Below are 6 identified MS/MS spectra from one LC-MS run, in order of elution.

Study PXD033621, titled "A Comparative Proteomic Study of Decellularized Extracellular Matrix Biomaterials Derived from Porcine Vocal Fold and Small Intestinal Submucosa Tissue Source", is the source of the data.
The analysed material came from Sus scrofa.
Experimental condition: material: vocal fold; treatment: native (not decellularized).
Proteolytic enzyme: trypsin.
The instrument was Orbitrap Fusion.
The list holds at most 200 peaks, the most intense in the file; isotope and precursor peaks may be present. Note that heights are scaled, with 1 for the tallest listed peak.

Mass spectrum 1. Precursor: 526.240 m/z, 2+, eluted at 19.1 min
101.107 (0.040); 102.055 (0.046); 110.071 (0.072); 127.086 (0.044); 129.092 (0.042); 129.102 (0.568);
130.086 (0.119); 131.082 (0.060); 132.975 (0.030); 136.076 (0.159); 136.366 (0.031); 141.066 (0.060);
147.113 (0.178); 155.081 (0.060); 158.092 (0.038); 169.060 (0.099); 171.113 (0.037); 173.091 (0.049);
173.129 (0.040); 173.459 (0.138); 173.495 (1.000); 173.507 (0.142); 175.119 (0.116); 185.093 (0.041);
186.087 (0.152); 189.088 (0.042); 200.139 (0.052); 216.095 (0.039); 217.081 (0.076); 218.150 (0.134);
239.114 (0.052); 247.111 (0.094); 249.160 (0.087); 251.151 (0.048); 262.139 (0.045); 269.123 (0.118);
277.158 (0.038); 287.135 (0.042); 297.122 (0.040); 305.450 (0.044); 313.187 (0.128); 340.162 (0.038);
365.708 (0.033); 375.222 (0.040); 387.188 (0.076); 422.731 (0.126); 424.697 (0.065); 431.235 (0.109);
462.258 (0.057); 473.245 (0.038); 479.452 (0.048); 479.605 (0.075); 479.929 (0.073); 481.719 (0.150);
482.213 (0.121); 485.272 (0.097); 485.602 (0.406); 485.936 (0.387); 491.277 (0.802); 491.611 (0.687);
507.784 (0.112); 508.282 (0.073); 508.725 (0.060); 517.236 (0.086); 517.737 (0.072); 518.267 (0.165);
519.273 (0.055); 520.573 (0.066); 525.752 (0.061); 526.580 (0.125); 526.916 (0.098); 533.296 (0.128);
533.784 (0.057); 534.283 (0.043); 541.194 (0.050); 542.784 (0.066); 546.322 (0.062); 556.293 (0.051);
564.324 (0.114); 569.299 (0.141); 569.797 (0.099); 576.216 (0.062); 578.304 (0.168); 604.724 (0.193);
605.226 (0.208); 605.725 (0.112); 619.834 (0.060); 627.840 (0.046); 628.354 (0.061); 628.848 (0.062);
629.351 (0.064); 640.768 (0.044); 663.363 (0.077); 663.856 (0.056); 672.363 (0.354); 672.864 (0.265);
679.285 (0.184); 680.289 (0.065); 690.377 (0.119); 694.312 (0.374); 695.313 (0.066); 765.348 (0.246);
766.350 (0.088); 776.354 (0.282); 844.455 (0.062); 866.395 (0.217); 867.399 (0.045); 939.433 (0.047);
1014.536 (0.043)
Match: ANTAC[Carboxymethyl]ASLDK (high)
PTMs: carboxymethylation on C5; Calculated mass: 1050.4652 Da; Bond coverage: 8 of 9; Neutral mass: 1050.465 Da
Assigned peaks: 129.102 y1-H2O | 694.312 y6 | 765.348 y7 | 866.395 y8 | 147.113 y1 | 186.087 b2 | 481.719 y9-H2O 2+ | 533.296 y5 | 482.213 y9-NH3 2+ | 130.086 y1-NH3 | 269.123 b3-H2O | 169.060 b2-NH3 | 766.350 y7 M+1 | 517.236 parent-H2O 2+ | 517.737 parent-H2O 2+ M+1 | 695.313 y6 M+1 | 424.697 y8-H2O 2+ | 462.258 y4 | 867.399 y8 M+1 | 262.139 y2 | 287.135 b3 | 375.222 y3 | 101.107 Imm-K | 158.092 a2 | 340.162 b4-H2O

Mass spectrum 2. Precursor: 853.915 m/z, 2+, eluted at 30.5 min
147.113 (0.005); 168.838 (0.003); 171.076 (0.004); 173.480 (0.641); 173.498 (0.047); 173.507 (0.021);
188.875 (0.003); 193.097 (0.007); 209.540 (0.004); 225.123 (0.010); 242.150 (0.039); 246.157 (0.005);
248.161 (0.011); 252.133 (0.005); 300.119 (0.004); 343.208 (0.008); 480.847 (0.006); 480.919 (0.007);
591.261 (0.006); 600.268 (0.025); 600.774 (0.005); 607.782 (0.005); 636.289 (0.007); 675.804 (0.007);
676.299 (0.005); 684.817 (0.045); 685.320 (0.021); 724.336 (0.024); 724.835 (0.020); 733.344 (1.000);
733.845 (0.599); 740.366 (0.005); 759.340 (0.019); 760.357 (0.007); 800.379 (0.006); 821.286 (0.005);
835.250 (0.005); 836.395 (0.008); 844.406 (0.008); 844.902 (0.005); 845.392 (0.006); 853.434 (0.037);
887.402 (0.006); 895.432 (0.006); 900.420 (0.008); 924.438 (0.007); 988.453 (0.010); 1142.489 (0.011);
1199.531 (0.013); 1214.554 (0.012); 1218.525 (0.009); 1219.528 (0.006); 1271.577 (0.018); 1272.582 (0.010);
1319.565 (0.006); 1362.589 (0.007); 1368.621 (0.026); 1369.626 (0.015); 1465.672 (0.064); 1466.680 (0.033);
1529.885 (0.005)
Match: LQPPGPETSSYSSQTK (fairly high)
PTMs: none; Calculated mass: 1705.8159 Da; Bond coverage: 9 of 15; Neutral mass: 1705.815 Da
Assigned peaks: 733.344 y14 2+ | 733.845 y14 2+ M+1 | 1465.672 y14 | 684.817 y13 2+ | 242.150 b2 | 1466.680 y14 M+1 | 1368.621 y13 | 724.336 y14-H2O 2+ | 685.320 y13 2+ M+1 | 724.835 y14-H2O 2+ M+1 | 1271.577 y12 | 1369.626 y13 M+1 | 1214.554 y11 | 248.161 y2 | 225.123 b2-NH3 | 988.453 y9 | 1272.582 y12 M+1 | 636.289 y12 2+ | 675.804 y13-H2O 2+ | 845.392 parent-NH3 2+ | 800.379 y7 | 887.402 y8 | 607.782 y11 2+ | 252.133 internal-PPG | 147.113 y1

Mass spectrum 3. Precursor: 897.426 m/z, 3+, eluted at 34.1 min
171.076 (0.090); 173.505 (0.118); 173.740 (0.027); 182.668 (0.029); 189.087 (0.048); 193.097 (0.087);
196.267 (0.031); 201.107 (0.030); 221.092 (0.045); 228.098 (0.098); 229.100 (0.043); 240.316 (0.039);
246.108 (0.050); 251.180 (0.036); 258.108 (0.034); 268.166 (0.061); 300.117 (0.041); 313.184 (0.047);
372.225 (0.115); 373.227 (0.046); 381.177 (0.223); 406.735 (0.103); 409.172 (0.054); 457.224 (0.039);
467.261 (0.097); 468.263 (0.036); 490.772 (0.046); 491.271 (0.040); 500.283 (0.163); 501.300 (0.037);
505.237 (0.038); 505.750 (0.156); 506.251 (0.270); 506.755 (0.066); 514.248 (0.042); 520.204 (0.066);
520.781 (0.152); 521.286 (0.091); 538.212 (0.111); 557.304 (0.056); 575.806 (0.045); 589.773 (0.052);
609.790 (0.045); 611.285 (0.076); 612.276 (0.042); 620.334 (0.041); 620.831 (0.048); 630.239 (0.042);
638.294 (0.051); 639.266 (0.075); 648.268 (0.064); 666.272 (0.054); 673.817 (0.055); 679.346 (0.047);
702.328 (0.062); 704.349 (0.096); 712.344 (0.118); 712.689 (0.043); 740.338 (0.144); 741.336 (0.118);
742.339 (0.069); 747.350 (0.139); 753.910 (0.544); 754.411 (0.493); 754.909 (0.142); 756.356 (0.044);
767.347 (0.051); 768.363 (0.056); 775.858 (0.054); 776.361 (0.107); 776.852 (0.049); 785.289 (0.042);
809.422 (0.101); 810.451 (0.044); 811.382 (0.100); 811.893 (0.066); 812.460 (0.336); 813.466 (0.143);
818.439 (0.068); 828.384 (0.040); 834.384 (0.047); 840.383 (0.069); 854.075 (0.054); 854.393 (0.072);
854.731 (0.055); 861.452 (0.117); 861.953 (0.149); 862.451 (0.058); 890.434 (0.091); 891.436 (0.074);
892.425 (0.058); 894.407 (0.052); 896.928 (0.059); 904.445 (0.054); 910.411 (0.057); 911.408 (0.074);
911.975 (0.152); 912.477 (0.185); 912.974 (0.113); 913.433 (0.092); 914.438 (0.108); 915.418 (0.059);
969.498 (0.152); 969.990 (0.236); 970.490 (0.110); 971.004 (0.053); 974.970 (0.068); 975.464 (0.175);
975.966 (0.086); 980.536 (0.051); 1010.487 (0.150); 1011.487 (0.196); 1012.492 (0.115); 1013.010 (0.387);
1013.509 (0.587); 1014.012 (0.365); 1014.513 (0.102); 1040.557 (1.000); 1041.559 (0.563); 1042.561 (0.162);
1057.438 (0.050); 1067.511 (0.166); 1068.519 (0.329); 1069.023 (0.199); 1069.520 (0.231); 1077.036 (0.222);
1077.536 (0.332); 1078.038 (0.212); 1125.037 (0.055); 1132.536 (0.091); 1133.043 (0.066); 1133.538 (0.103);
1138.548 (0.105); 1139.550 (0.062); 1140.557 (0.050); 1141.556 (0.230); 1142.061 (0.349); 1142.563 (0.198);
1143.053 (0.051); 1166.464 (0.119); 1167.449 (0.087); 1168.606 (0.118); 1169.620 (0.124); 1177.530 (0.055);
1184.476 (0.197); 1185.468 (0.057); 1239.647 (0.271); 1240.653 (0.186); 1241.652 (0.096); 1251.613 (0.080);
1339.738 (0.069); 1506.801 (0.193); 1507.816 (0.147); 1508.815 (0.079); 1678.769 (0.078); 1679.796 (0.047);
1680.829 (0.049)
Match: TSGYEQSDTSQPAVAQPMPSKPVER (high)
PTMs: none; Calculated mass: 2689.2654 Da; Bond coverage: 14 of 24; Neutral mass: 2689.256 Da
Assigned peaks: 1040.557 y9 | 1013.509 y19 2+ M+1 | 1041.559 y9 M+1 | 753.910 y14 2+ | 754.411 y14 2+ M+1 | 1013.010 y19 2+ | 1014.012 y19 2+ M+2 | 1142.061 y21 2+ M+1 | 812.460 y7 | 1077.536 y20 2+ M+1 | 1068.519 y20-NH3 2+ | 1239.647 y11 | 1069.520 y20-NH3 2+ M+2 | 1141.556 y21 2+ | 381.177 a4 | 1077.036 y20 2+ | 1078.038 y20 2+ M+2 | 1069.023 y20-NH3 2+ M+1 | 1142.563 y21 2+ M+2 | 1184.476 b11 | 1506.801 y14 | 1240.653 y11 M+1 | 912.477 y17 2+ M+1 | 500.283 y4 | 1042.561 y9 M+2 | 969.498 y18 2+ | 520.781 y9 2+ | 911.975 y17 2+ | 861.953 y16 2+ M+1 | 1507.816 y14 M+1 | 813.466 y7 M+1 | 754.909 y14 2+ M+2 | 1166.464 b11-H2O | 1168.606 y10 | 861.452 y16 2+ | 912.974 y17 2+ M+2 | 538.212 b5 | 406.735 y7 2+ | 1014.513 y19 2+ M+3 | 809.422 y15-NH3 2+ | 228.098 b3-H2O | 467.261 internal-PAVAQ | 1241.652 y11 M+2 | 521.286 y9 2+ M+1 | 171.076 b2-H2O | 193.097 internal-GY-CO | 1167.449 b11-NH3 | 1251.613 y23 2+ | 1508.815 y14 M+2 | 520.204 b5-H2O | 648.268 b6-H2O | 268.166 internal-PAV | 862.451 y16 2+ M+2 | 666.272 b6 | 409.172 b4 | 246.108 b3 | 620.831 y11 2+ M+1 | 189.087 b2 | 221.092 internal-GY | 575.806 y10-H2O 2+ | 229.100 internal-PM | 620.334 y11 2+ | 468.263 internal-PAVAQ M+1 | 258.108 internal-EQ | 201.107 internal-PM-CO

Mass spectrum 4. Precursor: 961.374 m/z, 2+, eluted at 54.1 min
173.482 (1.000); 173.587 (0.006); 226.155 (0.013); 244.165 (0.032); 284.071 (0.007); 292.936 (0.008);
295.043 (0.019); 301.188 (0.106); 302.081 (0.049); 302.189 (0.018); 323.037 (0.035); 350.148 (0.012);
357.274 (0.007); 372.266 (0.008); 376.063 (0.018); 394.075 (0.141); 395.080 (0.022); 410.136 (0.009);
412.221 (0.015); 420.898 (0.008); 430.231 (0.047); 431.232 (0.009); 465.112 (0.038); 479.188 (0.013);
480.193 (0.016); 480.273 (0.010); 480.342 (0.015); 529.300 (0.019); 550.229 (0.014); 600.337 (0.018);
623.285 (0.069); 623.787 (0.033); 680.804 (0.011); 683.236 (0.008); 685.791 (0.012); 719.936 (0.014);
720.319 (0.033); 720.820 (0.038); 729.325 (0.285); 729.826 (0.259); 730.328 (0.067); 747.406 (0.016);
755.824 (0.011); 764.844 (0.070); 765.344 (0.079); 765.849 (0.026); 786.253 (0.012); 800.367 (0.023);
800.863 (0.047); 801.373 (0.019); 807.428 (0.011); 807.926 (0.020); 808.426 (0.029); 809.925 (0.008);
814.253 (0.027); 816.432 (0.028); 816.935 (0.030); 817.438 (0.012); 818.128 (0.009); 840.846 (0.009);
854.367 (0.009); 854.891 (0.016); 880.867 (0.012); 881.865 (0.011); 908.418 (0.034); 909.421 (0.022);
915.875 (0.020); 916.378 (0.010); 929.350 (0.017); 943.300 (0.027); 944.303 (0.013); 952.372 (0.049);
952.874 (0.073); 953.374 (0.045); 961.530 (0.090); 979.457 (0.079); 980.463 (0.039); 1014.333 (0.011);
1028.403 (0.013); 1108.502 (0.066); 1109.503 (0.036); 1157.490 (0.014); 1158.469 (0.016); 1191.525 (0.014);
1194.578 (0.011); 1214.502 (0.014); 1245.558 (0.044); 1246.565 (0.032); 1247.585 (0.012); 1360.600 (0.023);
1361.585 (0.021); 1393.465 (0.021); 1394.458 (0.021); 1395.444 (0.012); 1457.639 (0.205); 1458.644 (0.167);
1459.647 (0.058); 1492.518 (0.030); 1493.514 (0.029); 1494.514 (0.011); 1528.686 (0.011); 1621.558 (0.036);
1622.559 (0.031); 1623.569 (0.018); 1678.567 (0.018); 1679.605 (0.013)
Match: C[Carboxymethyl]C[Carboxymethyl]AAPDHEAC[Carboxymethyl]FAVEGPK (high)
PTMs: carboxymethylation on C1, carboxymethylation on C2 and carboxymethylation on C10; Calculated mass: 1920.7328 Da; Bond coverage: 15 of 16; Neutral mass: 1920.733 Da
Assigned peaks: 729.325 y13 2+ | 729.826 y13 2+ M+1 | 1457.639 y13 | 1458.644 y13 M+1 | 394.075 b3 | 301.188 y3 | 765.344 y14 2+ M+1 | 979.457 y9 | 952.874 parent-NH3 2+ | 764.844 y14 2+ | 623.285 y11 2+ | 730.328 y13 2+ M+2 | 1108.502 y10 | 1459.647 y13 M+2 | 952.372 parent-H2O 2+ | 430.231 y4 | 953.374 parent-NH3 2+ M+1 | 1245.558 y11 | 980.463 y9 M+1 | 720.820 y13-NH3 2+ | 465.112 b4 | 1109.503 y10 M+1 | 1621.558 b14 | 323.037 b2 | 908.418 y8 | 720.319 y13-H2O 2+ | 623.787 y11 2+ M+1 | 1246.565 y11 M+1 | 244.165 y2 | 1622.559 b14 M+1 | 1492.518 b13 | 1493.514 b13 M+1 | 814.253 b7 | 943.300 b8 | 765.849 y14 2+ M+2 | 1360.600 y12 | 800.367 y15 2+ | 909.421 y8 M+1 | 395.080 b3 M+1 | 1393.465 b12 | 1394.458 b12 M+1 | 295.043 a2 | 529.300 y5 | 600.337 y6 | 302.189 y3 M+1 | 1678.567 b15 | 1623.569 b14 M+2 | 376.063 b3-H2O | 747.406 y7 | 412.221 y4-H2O | 550.229 internal-PDHEA | 226.155 y2-H2O | 479.188 internal-PDHE | 944.303 b8 M+1 | 880.867 y16 2+ | 786.253 a7 | 350.148 internal-PDH | 680.804 y12 2+ | 1494.514 b13 M+2 | 1528.686 y14 | 1014.333 b9 | 431.232 y4 M+1

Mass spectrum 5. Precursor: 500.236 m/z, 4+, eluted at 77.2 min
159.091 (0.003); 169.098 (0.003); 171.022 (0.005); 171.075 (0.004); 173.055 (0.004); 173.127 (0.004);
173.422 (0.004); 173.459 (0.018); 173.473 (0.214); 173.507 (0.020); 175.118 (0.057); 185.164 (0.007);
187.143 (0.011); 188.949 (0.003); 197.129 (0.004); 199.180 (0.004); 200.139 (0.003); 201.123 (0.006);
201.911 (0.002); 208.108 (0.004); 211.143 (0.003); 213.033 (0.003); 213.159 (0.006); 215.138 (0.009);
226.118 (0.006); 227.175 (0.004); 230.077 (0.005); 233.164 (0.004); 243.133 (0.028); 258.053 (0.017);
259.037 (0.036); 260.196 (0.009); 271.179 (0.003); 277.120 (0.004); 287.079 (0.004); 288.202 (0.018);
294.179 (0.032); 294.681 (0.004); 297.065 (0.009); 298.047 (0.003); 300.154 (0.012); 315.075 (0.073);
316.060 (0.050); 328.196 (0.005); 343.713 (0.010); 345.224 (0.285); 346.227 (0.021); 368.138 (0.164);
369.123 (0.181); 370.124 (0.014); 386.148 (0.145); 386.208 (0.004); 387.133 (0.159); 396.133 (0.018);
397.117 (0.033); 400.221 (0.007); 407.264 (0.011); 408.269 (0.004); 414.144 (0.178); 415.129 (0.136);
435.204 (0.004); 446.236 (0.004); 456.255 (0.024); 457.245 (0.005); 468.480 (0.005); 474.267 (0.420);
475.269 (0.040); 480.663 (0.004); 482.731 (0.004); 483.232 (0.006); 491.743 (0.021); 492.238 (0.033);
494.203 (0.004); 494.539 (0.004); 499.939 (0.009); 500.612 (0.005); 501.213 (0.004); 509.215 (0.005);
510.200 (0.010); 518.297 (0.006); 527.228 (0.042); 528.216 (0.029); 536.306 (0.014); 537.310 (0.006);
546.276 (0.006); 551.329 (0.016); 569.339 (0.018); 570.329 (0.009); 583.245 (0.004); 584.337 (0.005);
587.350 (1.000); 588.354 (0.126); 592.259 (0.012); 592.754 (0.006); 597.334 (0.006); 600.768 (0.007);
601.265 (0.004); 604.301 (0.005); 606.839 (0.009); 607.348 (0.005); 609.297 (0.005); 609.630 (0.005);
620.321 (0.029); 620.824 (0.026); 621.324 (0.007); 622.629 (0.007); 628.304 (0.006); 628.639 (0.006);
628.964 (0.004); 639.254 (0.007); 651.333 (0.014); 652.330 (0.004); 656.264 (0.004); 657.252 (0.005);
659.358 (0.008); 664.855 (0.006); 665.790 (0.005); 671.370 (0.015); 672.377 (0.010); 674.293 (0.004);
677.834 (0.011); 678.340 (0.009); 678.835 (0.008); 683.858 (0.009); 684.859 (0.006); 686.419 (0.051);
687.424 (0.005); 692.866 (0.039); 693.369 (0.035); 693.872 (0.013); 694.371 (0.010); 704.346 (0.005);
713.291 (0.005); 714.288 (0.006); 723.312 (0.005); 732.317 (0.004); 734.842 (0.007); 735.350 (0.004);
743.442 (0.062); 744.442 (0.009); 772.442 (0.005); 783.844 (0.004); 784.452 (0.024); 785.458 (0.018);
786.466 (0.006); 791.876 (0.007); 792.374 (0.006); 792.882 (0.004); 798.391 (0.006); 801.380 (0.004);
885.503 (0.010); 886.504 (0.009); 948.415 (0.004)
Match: DGDKNNDGRIDFDEFLK (fairly high)
PTMs: none; Calculated mass: 1996.9126 Da; Bond coverage: 10 of 16; Neutral mass: 1996.915 Da
Assigned peaks: 620.321 y10 2+ | 620.824 y10 2+ M+1 | 536.306 y4 | 651.333 y5 | 677.834 y11 2+ | 407.264 y3 | 260.196 y2 | 678.340 y11 2+ M+1 | 621.324 y10 2+ M+2 | 791.876 y13 2+ | 600.768 b11 2+ | 628.304 y16 3+ | 628.639 y16 3+ M+1 | 518.297 y4-H2O | 537.310 y4 M+1 | 792.374 y13 2+ M+1 | 609.630 y15 3+ M+1 | 665.790 b12-NH3 2+ | 609.297 y15 3+ | 792.882 y13 2+ M+2 | 601.265 b11 2+ M+1 | 674.293 b12 2+ | 652.330 y5 M+1 | 408.269 y3 M+1 | 173.055 b2

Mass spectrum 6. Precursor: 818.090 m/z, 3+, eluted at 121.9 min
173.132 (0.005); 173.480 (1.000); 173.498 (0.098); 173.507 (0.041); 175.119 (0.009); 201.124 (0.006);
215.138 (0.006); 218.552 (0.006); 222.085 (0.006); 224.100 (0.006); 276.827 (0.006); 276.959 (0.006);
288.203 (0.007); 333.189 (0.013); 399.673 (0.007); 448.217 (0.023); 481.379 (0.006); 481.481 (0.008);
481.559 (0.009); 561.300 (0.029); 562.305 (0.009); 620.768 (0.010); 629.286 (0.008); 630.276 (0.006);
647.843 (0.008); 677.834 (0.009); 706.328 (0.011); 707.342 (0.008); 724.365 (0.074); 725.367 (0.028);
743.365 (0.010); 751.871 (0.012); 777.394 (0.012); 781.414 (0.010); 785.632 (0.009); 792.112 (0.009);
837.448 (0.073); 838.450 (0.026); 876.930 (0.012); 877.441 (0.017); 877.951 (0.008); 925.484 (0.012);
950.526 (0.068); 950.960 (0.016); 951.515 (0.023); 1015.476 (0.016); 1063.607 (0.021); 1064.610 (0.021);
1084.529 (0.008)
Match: ADKDQATDGLSSSLLILYLDSAR (fairly high)
PTMs: none; Calculated mass: 2451.2493 Da; Bond coverage: 10 of 22; Neutral mass: 2451.248 Da
Assigned peaks: 724.365 y6 | 837.448 y7 | 950.526 y8 | 561.300 y5 | 725.367 y6 M+1 | 838.450 y7 M+1 | 448.217 y4 | 1064.610 y9 M+1 | 1063.607 y9 | 1015.476 b10 | 333.189 y3 | 751.871 b15 2+ | 743.365 b15-NH3 2+ | 562.305 y5 M+1 | 175.119 y1 | 707.342 y6-NH3 | 629.286 b6 | 630.276 b13-NH3 2+